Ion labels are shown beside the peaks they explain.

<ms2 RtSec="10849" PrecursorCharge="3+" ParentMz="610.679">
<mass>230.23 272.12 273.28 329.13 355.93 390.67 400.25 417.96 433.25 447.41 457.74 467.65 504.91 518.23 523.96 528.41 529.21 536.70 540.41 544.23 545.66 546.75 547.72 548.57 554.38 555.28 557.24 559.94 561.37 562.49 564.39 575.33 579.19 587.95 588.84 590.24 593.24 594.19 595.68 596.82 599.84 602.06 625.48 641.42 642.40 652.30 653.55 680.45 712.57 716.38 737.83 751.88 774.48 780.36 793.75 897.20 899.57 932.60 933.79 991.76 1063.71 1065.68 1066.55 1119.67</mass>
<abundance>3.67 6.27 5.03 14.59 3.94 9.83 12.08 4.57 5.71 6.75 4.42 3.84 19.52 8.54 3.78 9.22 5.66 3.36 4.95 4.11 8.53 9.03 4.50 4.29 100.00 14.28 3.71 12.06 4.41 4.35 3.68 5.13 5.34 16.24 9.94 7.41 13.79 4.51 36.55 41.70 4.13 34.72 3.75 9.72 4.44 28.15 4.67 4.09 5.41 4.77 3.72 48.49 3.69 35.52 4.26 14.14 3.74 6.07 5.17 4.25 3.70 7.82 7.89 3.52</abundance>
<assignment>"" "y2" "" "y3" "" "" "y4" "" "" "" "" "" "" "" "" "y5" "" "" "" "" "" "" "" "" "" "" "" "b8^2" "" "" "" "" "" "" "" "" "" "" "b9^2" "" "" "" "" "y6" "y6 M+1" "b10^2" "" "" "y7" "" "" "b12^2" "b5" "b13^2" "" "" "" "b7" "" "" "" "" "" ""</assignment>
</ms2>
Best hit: [+229.1629]-AFNVISAWALQAGPR
Conf.: strong
Alternative assignments: nothing close
Formula: C82[13C]4H133N22[15N]O21; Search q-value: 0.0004; Protein's organism: Mus musculus; Stretches of unproven order: A1-I5, S6-A7, P14-R15

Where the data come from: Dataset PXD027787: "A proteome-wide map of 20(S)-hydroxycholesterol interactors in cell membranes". Taxon: Mus musculus. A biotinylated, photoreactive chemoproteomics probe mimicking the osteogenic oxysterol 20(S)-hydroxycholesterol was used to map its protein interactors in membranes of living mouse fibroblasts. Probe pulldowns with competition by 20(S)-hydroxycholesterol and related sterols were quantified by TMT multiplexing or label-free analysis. The sample: strain: NIH3T3; material: cell lysate; extract: biotinylated 20(S)-hydroxycholesterol probe pulldown; method: TMT10plex labelling, real-time search. Protease used: trypsin. How were the ions fragmented? By CID. The fragment scans are low resolution (about ±0.5 m/z).